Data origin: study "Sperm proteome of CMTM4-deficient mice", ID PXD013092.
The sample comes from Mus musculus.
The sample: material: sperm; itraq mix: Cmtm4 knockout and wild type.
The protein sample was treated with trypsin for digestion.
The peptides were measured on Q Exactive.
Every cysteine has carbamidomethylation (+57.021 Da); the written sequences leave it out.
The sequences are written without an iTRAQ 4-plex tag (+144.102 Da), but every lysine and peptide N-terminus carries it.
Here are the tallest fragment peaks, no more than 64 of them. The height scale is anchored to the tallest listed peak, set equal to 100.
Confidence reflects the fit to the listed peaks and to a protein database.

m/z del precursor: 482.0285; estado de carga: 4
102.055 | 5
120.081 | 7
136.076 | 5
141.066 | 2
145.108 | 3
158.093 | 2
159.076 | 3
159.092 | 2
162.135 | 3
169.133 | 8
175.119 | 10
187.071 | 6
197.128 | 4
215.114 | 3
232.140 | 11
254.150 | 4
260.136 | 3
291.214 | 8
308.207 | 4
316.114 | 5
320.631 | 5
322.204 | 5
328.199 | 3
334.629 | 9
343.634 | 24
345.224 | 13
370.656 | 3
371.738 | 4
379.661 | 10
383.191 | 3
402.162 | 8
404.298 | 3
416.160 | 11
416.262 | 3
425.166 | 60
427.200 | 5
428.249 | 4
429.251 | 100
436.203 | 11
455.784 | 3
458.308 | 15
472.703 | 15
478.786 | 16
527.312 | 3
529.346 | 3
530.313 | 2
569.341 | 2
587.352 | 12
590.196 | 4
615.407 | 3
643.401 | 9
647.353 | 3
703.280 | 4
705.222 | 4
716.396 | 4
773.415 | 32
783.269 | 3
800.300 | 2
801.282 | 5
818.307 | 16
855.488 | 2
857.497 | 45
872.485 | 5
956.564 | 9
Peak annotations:
102.055 → imm(E)
141.066 → TG-H2O internal
145.108 → tag ion
158.093 → y1-NH3
159.076 → TG internal
169.133 → VP-CO internal
175.119 → y1
187.071 → GE internal
197.128 → VP internal
215.114 → y2-NH3
232.140 → y2
254.150 → PVG internal
316.114 → GEE internal
322.204 → b5^2
328.199 → y3-NH3
345.224 → y3
371.738 → b6^2
383.191 → PVGE internal
429.251 → b7^2
458.308 → y4
478.786 → b8^2
527.312 → b9^2
530.313 → b4
569.341 → y5-H2O
587.352 → y5
615.407 → a5
643.401 → b5
716.396 → y6
773.415 → y7
857.497 → b7
872.485 → y8
956.564 → b8
Peptide: RTGAIVDVPVGEELLGR
Certainty: 99%
Modified residues: only the fixed ones
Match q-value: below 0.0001
Residues the ladder does not order: R1-A4